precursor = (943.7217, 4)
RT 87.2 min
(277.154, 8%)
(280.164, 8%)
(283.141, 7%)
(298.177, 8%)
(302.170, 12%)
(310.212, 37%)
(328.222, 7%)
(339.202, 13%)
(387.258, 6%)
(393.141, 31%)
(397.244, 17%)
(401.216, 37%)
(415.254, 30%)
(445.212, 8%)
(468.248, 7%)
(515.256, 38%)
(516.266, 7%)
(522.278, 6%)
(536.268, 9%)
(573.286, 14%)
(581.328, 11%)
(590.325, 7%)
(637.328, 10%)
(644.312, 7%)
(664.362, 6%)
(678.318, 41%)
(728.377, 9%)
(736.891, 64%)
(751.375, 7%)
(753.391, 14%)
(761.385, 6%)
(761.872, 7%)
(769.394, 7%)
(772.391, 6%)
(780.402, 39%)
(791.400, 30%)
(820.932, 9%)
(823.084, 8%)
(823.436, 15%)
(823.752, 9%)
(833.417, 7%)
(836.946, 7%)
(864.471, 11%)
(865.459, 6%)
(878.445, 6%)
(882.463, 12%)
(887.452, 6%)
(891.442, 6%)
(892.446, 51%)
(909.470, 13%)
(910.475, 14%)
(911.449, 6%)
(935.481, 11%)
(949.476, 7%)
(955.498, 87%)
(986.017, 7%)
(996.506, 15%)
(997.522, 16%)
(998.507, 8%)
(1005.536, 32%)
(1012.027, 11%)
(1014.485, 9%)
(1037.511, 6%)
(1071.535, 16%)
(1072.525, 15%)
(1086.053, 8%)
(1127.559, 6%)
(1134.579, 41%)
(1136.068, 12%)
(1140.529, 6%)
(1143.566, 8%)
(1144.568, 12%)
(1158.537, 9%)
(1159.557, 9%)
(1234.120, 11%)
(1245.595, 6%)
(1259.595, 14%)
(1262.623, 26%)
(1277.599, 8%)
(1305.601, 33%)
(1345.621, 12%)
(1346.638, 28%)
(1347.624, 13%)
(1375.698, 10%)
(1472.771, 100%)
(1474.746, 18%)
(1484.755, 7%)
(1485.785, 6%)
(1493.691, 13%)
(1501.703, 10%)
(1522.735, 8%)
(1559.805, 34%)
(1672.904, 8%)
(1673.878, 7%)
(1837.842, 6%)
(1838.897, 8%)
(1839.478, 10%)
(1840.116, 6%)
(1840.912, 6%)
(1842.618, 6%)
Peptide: SQAEDVRVEGSFPVTM[+15.9949]LPGDGVGPELMHAVKEVFK - good
Theoretical neutral mass: 3770.8648 Da | Mass error: -1.9 ppm | Share of listed intensity explained: 19% | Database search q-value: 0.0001
Fragment annotation: 277.154 y2-NH3+; 522.278 y4+; 536.268 b10++; 637.328 y18+++; 644.312 b12-H2O++; 751.375 b14++; 820.932 y15++; 823.084 y23+++; 878.445 y16++; 955.498 y18++; 1012.027 y19++; 1014.485 b9+; 1127.559 y21-NH3++; 1136.068 y21++; 1140.529 b11-H2O+; 1144.568 b22++; 1158.537 b11+; 1234.120 y23++; 1277.599 b25-NH3++; 1305.601 b12+; 1484.755 y28-H2O++; 1501.703 b14+
Another precursor seems to contribute: ITISPLQELTLYNPER, 2+, precursor 944.01. Ions: 328.222 b3+; 415.254 b4+; 515.256 y4+; 678.318 y5+; 791.400 y6+; 892.446 y7+; 1262.623 y10+; 1472.771 y12+

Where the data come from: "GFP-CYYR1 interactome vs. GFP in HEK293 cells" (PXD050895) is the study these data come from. Source organism: Homo sapiens. Sample details: strain: HEK293; material: cell lysate; extract: GFP-Trap affinity pull-down. Digestion protease: trypsin. Measured on Q Exactive HF-X (HCD).